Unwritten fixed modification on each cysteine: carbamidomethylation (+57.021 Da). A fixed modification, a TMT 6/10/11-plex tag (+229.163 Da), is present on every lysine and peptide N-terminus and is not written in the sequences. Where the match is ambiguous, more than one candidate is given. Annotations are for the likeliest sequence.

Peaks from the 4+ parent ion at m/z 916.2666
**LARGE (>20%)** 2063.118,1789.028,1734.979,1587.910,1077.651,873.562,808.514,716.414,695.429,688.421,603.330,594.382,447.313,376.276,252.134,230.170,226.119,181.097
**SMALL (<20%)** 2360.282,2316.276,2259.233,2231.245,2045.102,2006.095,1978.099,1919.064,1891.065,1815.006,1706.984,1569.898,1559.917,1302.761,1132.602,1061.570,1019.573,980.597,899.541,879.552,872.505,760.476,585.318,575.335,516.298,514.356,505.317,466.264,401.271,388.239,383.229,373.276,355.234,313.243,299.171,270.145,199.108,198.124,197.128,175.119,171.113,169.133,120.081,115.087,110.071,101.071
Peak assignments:
mz,ion
376.276,y1 +K
447.313,y2 +A
594.382,y3 +F
695.429,y4 +T
808.514,y5 +L
879.552,y6 +A
980.597,y7 +T
1077.651,y8 +P
1302.761,y10 +PQ
388.239,b2 +GT
516.298,b3 +Q
603.330,b4 +S
716.414,b5 +L
1587.910,b12
1734.979,b13 +F
1919.064,b15 +PS
2006.095,b16 +S
2063.118,b17 +G
2259.233,b19 +PV
2360.282,b20 +T
585.318,b4-18
1569.898,b12-18
1815.006,b14-17
2045.102,b17-18
575.335,a4
688.421,a5
1559.917,a12
1706.984,a13
1891.065,a15
1978.099,a16
2231.245,a19
169.133,internal PV-28
171.113,internal PT-28
181.097,internal PT-18
197.128,internal PV
198.124,internal PQ-28
199.108,internal PT
226.119,internal PQ
252.134,internal PTA-18
270.145,internal PTA
383.229,internal LPTA
101.071,imm. Q
120.081,imm. F
230.170,cleaved tag
Suggested sequence: GTQSLPTASASKFPSSGPVTPQPTALTFAK (99%)
Formula: C157[13C]12H272N37[15N]3O49
Calculated monoisotopic mass: 3661.0335 Da
Precursor mass error: +1.0 ppm
Bond coverage: 19 of 29
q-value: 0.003
From protein: Lipid droplet-regulating VLDL assembly factor AUP1 (AUP1, Q9Y679)
Location: 348-377
Precursor neutral mass: 3661.037 Da

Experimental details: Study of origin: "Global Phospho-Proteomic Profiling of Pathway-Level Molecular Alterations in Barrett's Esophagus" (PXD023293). The sample comes from Homo sapiens. Sample conditions: material: esophageal biopsy; multiplexed: Barrett's esophagus, paired adjacent normal and non-Barrett's control biopsies. Protein cleavage by trypsin. The spectra were recorded on Q Exactive HF-X. Fragments with a clear isotope pattern were recalculated as singly charged ions.